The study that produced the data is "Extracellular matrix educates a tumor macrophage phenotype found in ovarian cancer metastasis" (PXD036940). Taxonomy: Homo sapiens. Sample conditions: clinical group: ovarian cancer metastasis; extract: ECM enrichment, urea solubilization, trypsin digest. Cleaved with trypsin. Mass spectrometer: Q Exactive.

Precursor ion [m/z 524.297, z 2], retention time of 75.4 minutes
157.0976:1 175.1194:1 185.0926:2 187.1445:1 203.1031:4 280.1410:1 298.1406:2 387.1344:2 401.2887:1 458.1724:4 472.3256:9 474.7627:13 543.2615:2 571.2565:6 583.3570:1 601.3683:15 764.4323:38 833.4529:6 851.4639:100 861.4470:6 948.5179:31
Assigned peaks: 175.1194 = y1 +R, 401.2887 = y3 +LL, 472.3256 = y4 +A, 601.3683 = y5 +Q(deam), 764.4323 = y6 +Y, 851.4639 = y7 +S, 948.5179 = y8 +P, 474.7627 = y8(2+), 833.4529 = y7-H2O, 157.0976 = PS-CO internal, 185.0926 = PS internal
Leading candidate: VPSYQ(deam)ALLR - almost certain, 99%
Elemental formula: C48H78N12O14
Backbone bonds with an ion: 7 of 8
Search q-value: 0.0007
Neutral mass: 1046.579 Da
Order taken from the database: none